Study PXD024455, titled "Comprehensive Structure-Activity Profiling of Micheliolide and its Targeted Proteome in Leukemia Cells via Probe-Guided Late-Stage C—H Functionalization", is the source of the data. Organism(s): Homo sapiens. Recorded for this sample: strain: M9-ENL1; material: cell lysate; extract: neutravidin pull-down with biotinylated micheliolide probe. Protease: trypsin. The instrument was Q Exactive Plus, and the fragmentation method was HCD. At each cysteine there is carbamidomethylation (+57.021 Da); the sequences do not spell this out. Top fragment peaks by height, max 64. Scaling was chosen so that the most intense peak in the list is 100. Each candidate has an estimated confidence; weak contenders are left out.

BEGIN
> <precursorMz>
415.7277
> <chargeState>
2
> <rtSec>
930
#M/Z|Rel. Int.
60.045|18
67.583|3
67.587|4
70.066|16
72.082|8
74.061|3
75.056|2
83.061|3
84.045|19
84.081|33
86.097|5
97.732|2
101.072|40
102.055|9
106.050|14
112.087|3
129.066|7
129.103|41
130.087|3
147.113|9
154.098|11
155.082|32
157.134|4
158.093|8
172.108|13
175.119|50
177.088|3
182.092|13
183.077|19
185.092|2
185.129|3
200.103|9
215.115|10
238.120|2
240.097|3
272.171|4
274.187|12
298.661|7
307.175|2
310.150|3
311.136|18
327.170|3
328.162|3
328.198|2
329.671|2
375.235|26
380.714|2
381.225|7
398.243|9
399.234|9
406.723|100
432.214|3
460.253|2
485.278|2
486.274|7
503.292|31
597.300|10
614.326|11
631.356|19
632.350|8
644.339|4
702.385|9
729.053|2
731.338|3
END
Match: QAQQTVR (very high)
Elemental formula: C33H59N13O12
Source protein: Stalled ribosome sensor GCN1 (GCN1, Q92616)
Protein positions: 583-589
Peak annotations:
m/z 72.082: imm V
m/z 74.061: imm T
m/z 84.045: imm Q-NH3
m/z 101.072: a1
m/z 112.087: imm R-NH3
m/z 158.093: y1-NH3
m/z 172.108: a2
m/z 175.119: y1
m/z 182.092: b2-H2O
m/z 183.077: b2-NH3
m/z 200.103: b2
m/z 274.187: y2
m/z 307.175: y5-H2O 2+
m/z 310.150: b3-H2O
m/z 311.136: b3-NH3
m/z 328.162: b3
m/z 375.235: y3
m/z 406.723: parent-H2O 2+
m/z 485.278: y4-H2O
m/z 503.292: y4
m/z 614.326: y5-NH3
m/z 631.356: y5
m/z 702.385: y6